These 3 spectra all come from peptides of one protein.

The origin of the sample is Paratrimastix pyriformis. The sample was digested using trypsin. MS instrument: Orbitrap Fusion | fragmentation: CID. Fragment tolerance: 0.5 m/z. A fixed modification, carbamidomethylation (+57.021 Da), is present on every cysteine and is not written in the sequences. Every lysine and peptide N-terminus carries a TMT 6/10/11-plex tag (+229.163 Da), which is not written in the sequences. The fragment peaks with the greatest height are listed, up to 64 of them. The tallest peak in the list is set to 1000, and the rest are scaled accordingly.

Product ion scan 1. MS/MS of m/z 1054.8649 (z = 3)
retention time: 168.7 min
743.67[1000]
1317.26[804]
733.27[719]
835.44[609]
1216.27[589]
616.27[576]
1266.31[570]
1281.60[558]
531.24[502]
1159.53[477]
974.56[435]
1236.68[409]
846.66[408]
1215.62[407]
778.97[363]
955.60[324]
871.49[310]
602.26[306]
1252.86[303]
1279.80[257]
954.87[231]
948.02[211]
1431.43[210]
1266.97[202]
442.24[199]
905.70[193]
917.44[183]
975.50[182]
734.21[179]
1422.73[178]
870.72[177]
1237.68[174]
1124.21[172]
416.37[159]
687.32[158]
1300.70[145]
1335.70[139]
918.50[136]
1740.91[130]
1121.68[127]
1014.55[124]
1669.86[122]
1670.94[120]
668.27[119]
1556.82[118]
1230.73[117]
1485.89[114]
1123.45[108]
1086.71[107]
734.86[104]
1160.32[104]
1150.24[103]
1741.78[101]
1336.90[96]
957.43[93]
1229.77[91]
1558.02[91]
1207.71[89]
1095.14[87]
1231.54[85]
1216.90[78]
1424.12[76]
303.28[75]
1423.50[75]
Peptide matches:
#1 VLPEGECQSANAALASVDFGAIMADLQR | 99%
Annotation:
y6	733.27
b14²⁺	835.44
b23²⁺	1281.60
y4	531.24
b21²⁺	1159.53
y9	974.56
y11	1236.68
b22²⁺	1215.62
b13²⁺	778.97
y5	602.26
b17-H2O²⁺	954.87
b2	442.24
b16-H2O²⁺	905.70
y8	917.44
y9 isotope	975.50
y6 isotope	734.21
y13	1422.73
b15²⁺	870.72
y11 isotope	1237.68
b10	1300.70
y12	1335.70
y8 isotope	918.50
b15	1740.91
y10	1121.68
b7	1014.55
b14	1669.86
b14 isotope	1670.94
y12²⁺ or b4	668.27
b13	1556.82
b27-H2O²⁺	1485.89
b20²⁺	1123.45
b21-H2O²⁺	1150.24
b15 isotope	1741.78
y12 isotope	1336.90
y9-NH3	957.43
b13 isotope	1558.02
b19²⁺	1095.14
y2	303.28

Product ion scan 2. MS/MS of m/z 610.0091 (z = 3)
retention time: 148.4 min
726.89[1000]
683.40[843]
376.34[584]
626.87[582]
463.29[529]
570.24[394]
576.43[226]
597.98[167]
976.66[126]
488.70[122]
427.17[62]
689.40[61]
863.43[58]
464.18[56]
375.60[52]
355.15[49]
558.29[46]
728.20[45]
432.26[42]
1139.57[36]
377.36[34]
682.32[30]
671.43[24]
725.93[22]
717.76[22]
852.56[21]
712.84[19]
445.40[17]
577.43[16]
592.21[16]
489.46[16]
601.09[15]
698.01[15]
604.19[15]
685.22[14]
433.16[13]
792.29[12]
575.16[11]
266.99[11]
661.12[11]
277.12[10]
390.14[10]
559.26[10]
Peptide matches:
#1 CVGDMALYLLSK | 99%
Annotation:
b11²⁺	726.89
b10²⁺	683.40
y1	376.34
b9²⁺	626.87
y2	463.29
b8²⁺	570.24
y3	576.43
b7	976.66
b7²⁺	488.70
y4	689.40
b6	863.43
y2 isotope	464.18
b6²⁺	432.26
b8	1139.57
y1 isotope	377.36
y4-H2O	671.43
y5	852.56
y3 isotope	577.43

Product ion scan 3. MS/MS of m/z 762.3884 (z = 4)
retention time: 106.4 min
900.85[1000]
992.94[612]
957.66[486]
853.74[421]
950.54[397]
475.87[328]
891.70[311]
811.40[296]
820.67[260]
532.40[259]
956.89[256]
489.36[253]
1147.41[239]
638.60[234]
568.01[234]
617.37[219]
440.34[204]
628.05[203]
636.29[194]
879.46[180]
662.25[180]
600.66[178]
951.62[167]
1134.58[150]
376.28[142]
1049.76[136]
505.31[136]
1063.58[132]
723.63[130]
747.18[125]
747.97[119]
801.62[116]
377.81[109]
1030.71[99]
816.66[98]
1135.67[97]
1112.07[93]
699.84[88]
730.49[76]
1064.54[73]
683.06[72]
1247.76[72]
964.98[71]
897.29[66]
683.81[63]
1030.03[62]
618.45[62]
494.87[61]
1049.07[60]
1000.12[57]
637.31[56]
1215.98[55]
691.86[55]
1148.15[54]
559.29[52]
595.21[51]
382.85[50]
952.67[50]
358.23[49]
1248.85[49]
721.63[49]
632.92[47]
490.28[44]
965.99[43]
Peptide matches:
#1 QFMQDALALCEQQHEYAHQLK | 99%
Annotation:
y12²⁺	900.85
y14²⁺	992.94
b19³⁺	853.74
b6	950.54
b6²⁺	475.87
y11²⁺	820.67
b7²⁺	532.40
y2	489.36
b17²⁺	1147.41
y13³⁺	638.60
y3	617.37
b5²⁺	440.34
y8²⁺	628.05
b3	636.29
b5	879.46
y14³⁺	662.25
y12³⁺	600.66
b6 isotope	951.62
b8	1134.58
y1	376.28
b2	505.31
b7	1063.58
y16³⁺	723.63
y4²⁺	377.81
b8 isotope	1135.67
y15³⁺	699.84
b7 isotope	1064.54
b9	1247.76
b15²⁺	1030.03
y3 isotope	618.45
y6²⁺	494.87
y15²⁺	1049.07
b3 isotope	637.31
y9²⁺	691.86
y7²⁺	559.29
b9 isotope	1248.85
y2 isotope	490.28

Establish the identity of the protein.
acetyl-CoA carboxytransferase (PAPYR_5624, A0ABQ8UHD7).

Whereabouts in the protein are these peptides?
QFMQDALALCEQQHEYAHQLK (505-525), CVGDMALYLLSK (1056-1067), VLPEGECQSANAALASVDFGAIMADLQR (1108-1135).

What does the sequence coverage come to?
In residues: 61 of 1345, or 5%.